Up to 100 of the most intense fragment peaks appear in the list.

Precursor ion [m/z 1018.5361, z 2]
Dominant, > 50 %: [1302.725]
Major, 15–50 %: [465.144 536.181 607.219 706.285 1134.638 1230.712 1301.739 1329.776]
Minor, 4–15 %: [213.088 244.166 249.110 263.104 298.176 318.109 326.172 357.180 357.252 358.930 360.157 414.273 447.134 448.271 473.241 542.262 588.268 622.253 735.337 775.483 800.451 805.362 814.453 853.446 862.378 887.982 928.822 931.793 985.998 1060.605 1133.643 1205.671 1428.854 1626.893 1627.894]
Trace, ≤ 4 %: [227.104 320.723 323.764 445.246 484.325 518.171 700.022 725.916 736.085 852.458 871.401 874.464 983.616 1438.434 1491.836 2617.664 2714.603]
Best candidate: FDFPDIPAPFNGVFAILR (confidence 90%)
Modified residues: none | Precursor mass error: +0.4 ppm | Matched intensity: 12% | Backbone bonds with an ion: 6 of 17 | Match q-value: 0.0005 | Species: Chlamydomonas reinhardtii | Precursor neutral mass: 2035.058 Da | Order not fixed by the main ion series: F1-D2, P4-D5, P7-A8, P9-N11, G12-R18
Matched peaks: [(263.104, "b2"), (622.253, "b5"), (735.337, "b6"), (775.483, "y7"), (1133.643, "y10"), (1301.739, "y12"), (1626.893, "y15")]

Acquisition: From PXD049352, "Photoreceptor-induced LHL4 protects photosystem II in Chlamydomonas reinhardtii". This sample is of Chlamydomonas reinhardtii origin. Proteins were cut into peptides with trypsin. Spectra from Orbitrap Exploris 480.